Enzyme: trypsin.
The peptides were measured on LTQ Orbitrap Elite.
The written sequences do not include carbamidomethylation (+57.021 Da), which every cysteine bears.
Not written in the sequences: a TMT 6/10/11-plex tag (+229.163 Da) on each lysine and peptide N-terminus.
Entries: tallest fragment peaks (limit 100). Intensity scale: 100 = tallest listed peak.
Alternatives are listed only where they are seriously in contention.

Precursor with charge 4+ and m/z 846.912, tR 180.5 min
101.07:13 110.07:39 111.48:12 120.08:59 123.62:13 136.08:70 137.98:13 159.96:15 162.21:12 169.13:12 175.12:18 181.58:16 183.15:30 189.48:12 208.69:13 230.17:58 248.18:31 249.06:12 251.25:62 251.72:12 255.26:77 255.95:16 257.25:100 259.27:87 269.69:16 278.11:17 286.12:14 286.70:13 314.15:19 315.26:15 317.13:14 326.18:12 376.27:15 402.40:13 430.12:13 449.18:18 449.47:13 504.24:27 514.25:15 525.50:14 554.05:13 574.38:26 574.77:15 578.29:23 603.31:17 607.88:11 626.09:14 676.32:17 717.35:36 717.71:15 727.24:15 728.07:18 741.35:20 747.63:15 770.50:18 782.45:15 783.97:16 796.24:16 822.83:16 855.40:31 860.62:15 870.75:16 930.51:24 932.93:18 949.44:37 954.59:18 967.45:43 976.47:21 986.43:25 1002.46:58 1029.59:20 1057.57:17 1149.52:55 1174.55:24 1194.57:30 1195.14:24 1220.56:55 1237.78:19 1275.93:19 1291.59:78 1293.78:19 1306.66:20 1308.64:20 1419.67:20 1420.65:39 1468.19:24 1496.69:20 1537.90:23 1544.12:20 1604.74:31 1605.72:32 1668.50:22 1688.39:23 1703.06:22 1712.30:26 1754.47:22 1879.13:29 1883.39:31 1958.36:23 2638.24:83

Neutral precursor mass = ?
Evaluating 4 × (m/z − 1.00728) gives 3383.619 Da.

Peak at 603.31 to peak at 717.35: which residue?
The peaks are 114.04 apart, matching asparagine (N) with residue mass 114.04.

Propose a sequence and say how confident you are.
  NCVNYSLNNPIYVGQQAAFFNYSTSQR (confidence 99%)

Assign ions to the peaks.
101.07 Imm-Q
120.08 Imm-F
136.08 Imm-Y
175.12 y1
230.17 cleaved tag
314.15 internal GQQ
504.24 b2
578.29 y5
603.31 b3
717.35 b4
741.35 y6
855.40 y7
949.44 b6-18
967.45 b6
1002.46 y8
1149.52 y9
1194.57 b8
1220.56 y10
1291.59 y11
1308.64 b9
1419.67 y12
1604.74 y14

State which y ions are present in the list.
y1, y5, y6, y7, y8, y9, y10, y11, y12 and y14.

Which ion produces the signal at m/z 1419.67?
m/z: 1419.67 | Ion: y12 | Description: the last 12 residues (QAAFFNYSTSQR), charge 1+

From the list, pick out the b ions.
b2, b3, b4, b6, b8 and b9.

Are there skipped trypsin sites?
Zero missed sites.